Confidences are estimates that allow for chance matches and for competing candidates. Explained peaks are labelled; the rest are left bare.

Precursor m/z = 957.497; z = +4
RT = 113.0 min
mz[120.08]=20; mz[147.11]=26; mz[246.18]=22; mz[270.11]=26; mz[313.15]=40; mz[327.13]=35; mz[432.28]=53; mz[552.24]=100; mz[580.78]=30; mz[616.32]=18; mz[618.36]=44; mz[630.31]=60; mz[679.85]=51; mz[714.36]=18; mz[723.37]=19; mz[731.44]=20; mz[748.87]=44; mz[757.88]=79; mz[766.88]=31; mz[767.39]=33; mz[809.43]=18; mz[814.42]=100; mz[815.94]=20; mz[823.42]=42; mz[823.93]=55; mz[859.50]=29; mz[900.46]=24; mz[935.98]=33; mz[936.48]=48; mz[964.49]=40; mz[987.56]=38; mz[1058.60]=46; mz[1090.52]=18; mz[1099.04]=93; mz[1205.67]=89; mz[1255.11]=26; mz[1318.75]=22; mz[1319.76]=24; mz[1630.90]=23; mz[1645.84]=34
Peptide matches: no reliable match
Neutral mass: 3825.959 Da

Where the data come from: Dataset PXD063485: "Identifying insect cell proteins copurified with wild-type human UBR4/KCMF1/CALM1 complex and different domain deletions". The biological material was derived from Trichoplusia ni. Digestion was done with trypsin. Instrument = Orbitrap Exploris 480; fragmentation = HCD.